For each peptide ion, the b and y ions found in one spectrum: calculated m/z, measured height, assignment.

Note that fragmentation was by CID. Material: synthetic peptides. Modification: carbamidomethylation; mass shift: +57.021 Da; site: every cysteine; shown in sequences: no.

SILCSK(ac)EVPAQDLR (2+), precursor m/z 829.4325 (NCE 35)
699.378 [100.0] = y6 / 959.487 [40.0] = b8 / 729.375 [15.0] = y12^2 /
798.447 [14.0] = y7 / 927.489 [10.0] = y8 / 672.832 [9.0] = y11^2 /
860.418 [5.0] = b7 / 1184.627 [5.0] = y10 / 403.230 [4.0] = y3 /
731.376 [4.0] = b6 / 1255.635 [4.0] = b11 / 288.203 [3.0] = y2 /
531.289 [2.0] = y4 / 602.326 [2.0] = y5 / 1097.595 [2.0] = y9 /
1127.577 [2.0] = b10 / 1370.662 [2.0] = b12 / 1483.746 [2.0] = b13 /
314.207 [1.0] = b3 / 474.238 [1.0] = b4 / 785.917 [1.0] = y13^2 /
1056.539 [1.0] = b9 / 1344.658 [1.0] = y11

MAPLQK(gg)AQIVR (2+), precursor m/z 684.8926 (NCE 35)
583.854 [100.0] = y9^2 / 586.367 [5.0] = y5 / 619.372 [4.0] = y10^2 /
828.505 [4.0] = y6 / 956.564 [4.0] = y7 / 387.271 [3.0] = y3 /
515.330 [3.0] = y4 / 1194.666 [3.0] = b10 / 274.187 [2.0] = y2 /
597.837 [2.0] = b10^2 / 783.418 [2.0] = b6 / 982.514 [2.0] = b8 /
1095.598 [2.0] = b9 / 1166.700 [2.0] = y9 / 478.785 [1.0] = y7^2 /
541.280 [1.0] = b5 / 854.455 [1.0] = b7

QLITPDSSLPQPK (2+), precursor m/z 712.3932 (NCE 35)
968.505 [100.0] = y9 / 1069.552 [38.0] = y10 / 469.277 [25.0] = y4 /
1182.636 [21.0] = y11 / 484.756 [20.0] = y9^2 / 535.280 [20.0] = y10^2 /
355.234 [13.0] = b3 / 456.282 [10.0] = b4 / 756.425 [8.0] = y7 /
244.166 [6.0] = y2 / 582.361 [6.0] = y5 / 591.822 [6.0] = y11^2 /
955.509 [6.0] = b9 / 669.393 [5.0] = y6 / 1180.621 [5.0] = b11 /
242.150 [4.0] = b2 / 648.364 [4.0] = y12^2 / 668.361 [2.0] = b6 /
871.452 [2.0] = y8 / 842.425 [1.0] = b8 / 1295.721 [1.0] = y12

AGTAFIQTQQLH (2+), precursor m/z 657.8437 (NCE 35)
626.326 [100.0] = y5 / 622.325 [77.8] = y11^2 / 867.468 [60.0] = y7 /
543.291 [57.8] = y9^2 / 754.384 [56.7] = y6 / 1014.537 [40.0] = y8 /
525.278 [30.0] = y4 / 593.814 [24.4] = y10^2 / 561.303 [23.3] = b6 /
790.409 [15.6] = b8 / 918.468 [15.6] = b9 / 448.219 [14.4] = b5 /
507.772 [14.4] = y8^2 / 689.362 [14.4] = b7 / 397.219 [13.3] = y3 /
1046.526 [11.1] = b10 / 301.151 [6.7] = b4 / 1159.611 [6.7] = b11 /
434.238 [5.6] = y7^2 / 1085.574 [5.6] = y9 / 269.161 [3.3] = y2 /
230.114 [2.2] = b3 / 1186.621 [2.2] = y10 / 377.696 [1.1] = y6^2

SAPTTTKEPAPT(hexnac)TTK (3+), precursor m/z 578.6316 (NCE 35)
788.409 [100.0] = y13^2 / 492.753 [83.3] = b10^2 / 375.698 [66.7] = y5^2 /
750.388 [66.7] = y5 / 459.743 [33.3] = y7^2 / 687.367 [33.3] = b7 /
984.500 [33.3] = b10

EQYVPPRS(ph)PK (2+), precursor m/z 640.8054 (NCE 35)
761.371 [100.0] = y6 / 664.318 [13.0] = y5 / 421.172 [11.0] = b3 /
520.240 [11.0] = b4 / 381.189 [10.0] = y6^2 / 576.284 [10.0] = y9^2 /
244.166 [9.0] = y2 / 617.293 [8.0] = b5 / 430.723 [6.0] = y7^2 /
512.255 [6.0] = y8^2 / 1023.502 [6.0] = y8 / 258.108 [5.0] = b2 /
567.265 [5.0] = y4 / 860.439 [5.0] = y7 / 519.226 [4.0] = b8^2 /
332.663 [3.0] = y5^2 / 411.164 [3.0] = y3 / 1037.445 [3.0] = b8 /
435.727 [2.0] = b7^2 / 870.447 [2.0] = b7 / 1134.498 [2.0] = b9

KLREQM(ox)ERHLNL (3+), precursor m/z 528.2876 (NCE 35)
726.380 [100.0] = b11^2 / 727.880 [82.1] = y11^2 / 669.359 [64.3] = b10^2 /
496.288 [32.1] = y4 / 612.817 [25.0] = b9^2 / 655.389 [21.4] = b5 /
246.145 [14.3] = y2 / 544.287 [10.7] = b8^2 / 671.338 [10.7] = y10^2 /
652.389 [7.1] = y5 / 326.698 [3.6] = y5^2 / 359.229 [3.6] = y3 /
466.237 [3.6] = b7^2

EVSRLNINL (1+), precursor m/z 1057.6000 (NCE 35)
928.557 [100.0] = y8 / 926.505 [94.0] = b8 / 829.489 [30.0] = y7 /
472.251 [25.0] = b4 / 812.462 [23.0] = b7 / 699.378 [21.0] = b6 /
742.457 [10.0] = y6 / 585.336 [8.0] = b5 / 473.272 [2.0] = y4 /
586.356 [2.0] = y5

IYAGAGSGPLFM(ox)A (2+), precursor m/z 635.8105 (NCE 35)
795.371 [100.0] = y8 / 1034.531 [78.6] = b11 / 476.250 [66.7] = b5 /
887.462 [64.3] = b10 / 923.429 [64.3] = y10 / 620.304 [59.5] = b7 /
651.317 [59.5] = y6 / 594.296 [50.0] = y5 / 384.159 [45.2] = y3 /
237.090 [31.0] = y2 / 348.192 [31.0] = b3 / 533.272 [26.2] = b6 /
738.349 [26.2] = y7 / 677.325 [23.8] = b8 / 866.408 [23.8] = y9 /
277.155 [19.1] = b2 / 405.213 [19.1] = b4 / 994.466 [9.5] = y11 /
497.243 [2.4] = y4

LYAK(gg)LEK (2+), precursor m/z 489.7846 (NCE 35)
702.414 [100.0] = y5 / 703.414 [35.0] = b5 / 277.155 [23.0] = b2 /
433.243 [19.0] = y6^2 / 631.377 [14.0] = y4 / 832.456 [10.0] = b6 /
865.478 [10.0] = y6 / 389.239 [7.0] = y3 / 276.155 [5.0] = y2 /
590.330 [5.0] = b4 / 348.192 [4.0] = b3 / 147.113 [2.0] = y1 /
352.211 [2.0] = b5^2

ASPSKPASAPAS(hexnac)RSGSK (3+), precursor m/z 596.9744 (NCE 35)
815.923 [100.0] = y15^2 / 659.833 [91.3] = y12^2 / 496.754 [26.1] = y8^2 /
723.881 [17.4] = y13^2 / 767.397 [17.4] = y14^2 / 797.415 [13.0] = b9 /
471.256 [4.3] = b5 / 821.905 [4.3] = b16^2 / 992.501 [4.3] = y8

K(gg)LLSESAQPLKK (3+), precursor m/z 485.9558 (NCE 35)
550.819 [100.0] = y10^2 / 386.240 [47.0] = y7^2 / 607.361 [27.0] = y11^2 /
685.388 [24.0] = b5 / 469.313 [22.0] = b3 / 356.229 [19.0] = b2 /
422.232 [19.0] = b7^2 / 342.724 [15.0] = y6^2 / 613.403 [15.0] = y5 /
450.761 [14.0] = y8^2 / 494.277 [14.0] = y9^2 / 772.420 [13.0] = b6 /
275.208 [11.0] = y2 / 655.377 [11.0] = b11^2 / 843.457 [9.0] = b7 /
556.345 [8.0] = b4 / 591.330 [8.0] = b10^2 / 388.292 [7.0] = y3 /
534.788 [7.0] = b9^2 / 684.440 [7.0] = y6 / 971.516 [6.0] = b8 /
147.113 [5.0] = y1 / 771.472 [5.0] = y7 / 343.198 [3.0] = b5^2 /
307.205 [2.0] = y5^2 / 1181.652 [2.0] = b10 / 235.160 [1.0] = b3^2 /
900.515 [1.0] = y8

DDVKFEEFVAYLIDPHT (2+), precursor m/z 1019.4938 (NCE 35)
1684.810 [100.0] = b14 / 959.965 [81.0] = b16^2 / 354.177 [56.0] = y3 /
904.467 [50.0] = y15^2 / 929.473 [48.0] = y8 / 1343.615 [43.0] = b11 /
695.372 [37.0] = y6 / 1569.784 [37.0] = b13 / 858.436 [31.0] = y7 /
1010.447 [26.0] = b8 / 1180.552 [24.0] = b10 / 1456.699 [24.0] = b12 /
854.933 [22.0] = y14^2 / 1109.515 [22.0] = b9 / 1175.609 [22.0] = y10 /
469.204 [19.0] = y4 / 961.980 [18.0] = y16^2 / 863.378 [15.0] = b7 /
582.288 [13.0] = y5 / 790.885 [12.0] = y13^2 / 842.909 [11.0] = b14^2 /
1580.763 [11.0] = y13 / 605.293 [10.0] = b5 / 1304.652 [10.0] = y11 /
1433.695 [8.0] = y12 / 734.336 [7.0] = b6 / 505.727 [5.0] = b8^2 /
891.435 [5.0] = b15^2 / 1028.541 [4.0] = y9 / 330.130 [3.0] = b3 /
555.261 [3.0] = b9^2 / 785.395 [3.0] = b13^2 / 514.774 [2.0] = y9^2 /
717.351 [2.0] = y12^2 / 728.853 [2.0] = b12^2 / 652.830 [1.0] = y11^2

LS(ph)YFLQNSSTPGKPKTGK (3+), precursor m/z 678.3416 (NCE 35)
721.902 [100.0] = y14^2 / 665.360 [87.5] = y13^2 / 795.436 [68.7] = y15^2 /
406.753 [62.5] = y8^2 / 601.330 [56.3] = y12^2 / 876.968 [37.5] = y16^2 /
530.330 [31.2] = y5 / 544.309 [31.2] = y11^2 / 812.499 [25.0] = y8 /
960.467 [25.0] = y17^2 / 457.277 [18.7] = y9^2 / 281.090 [12.5] = b2 /
500.793 [12.5] = y10^2 / 591.221 [12.5] = b4 / 704.305 [6.2] = b5